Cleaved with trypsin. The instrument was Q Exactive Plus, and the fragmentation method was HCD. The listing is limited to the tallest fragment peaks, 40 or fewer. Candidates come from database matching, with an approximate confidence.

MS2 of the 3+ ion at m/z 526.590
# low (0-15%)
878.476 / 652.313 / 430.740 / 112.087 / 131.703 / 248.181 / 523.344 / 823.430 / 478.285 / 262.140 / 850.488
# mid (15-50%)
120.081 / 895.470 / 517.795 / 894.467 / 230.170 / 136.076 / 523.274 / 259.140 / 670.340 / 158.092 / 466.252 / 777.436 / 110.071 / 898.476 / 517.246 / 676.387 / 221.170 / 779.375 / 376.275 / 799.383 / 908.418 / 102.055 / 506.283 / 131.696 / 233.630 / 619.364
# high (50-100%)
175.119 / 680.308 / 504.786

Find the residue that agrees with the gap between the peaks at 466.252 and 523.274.
It works out to 57.022, which fits glycine (G) (residue mass 57.021).

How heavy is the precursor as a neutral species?
The calculation (m/z − 1.00728) × 3 returns 1576.748 Da.

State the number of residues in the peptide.
Length: 12 residues.

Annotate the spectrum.
| m/z | ion |
|---|---|
| 175.12 | y1+ |
| 466.25 | y4+ |
| 233.63 | y4++ |
| 523.27 | y5+ |
| 262.14 | y5++ |
| 670.34 | y6+ |
| 799.38 | y7+ |
| 517.25 | b3+ |
| 680.31 | b4+ |
| 779.38 | b5+ |
| 908.42 | b6+ |
| 158.09 | y1-NH3+ |
| 652.31 | a4+ |
| 102.06 | imm E |
| 110.07 | imm H |
| 112.09 | imm R-NH3 |
| 120.08 | imm F |
| 136.08 | imm Y |
| 230.17 | intact tag |

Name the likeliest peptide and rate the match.
(tmt)-DN(deam)GYVEFGPGHR
Reliability: strong, 95%

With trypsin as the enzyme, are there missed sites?
It has none.

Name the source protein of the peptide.
D-lactate dehydrogenase (cytochrome) (DQK91_07970, A0A6P1ZIW2), residues 116 to 127.

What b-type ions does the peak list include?
b3, b4, b5 and b6.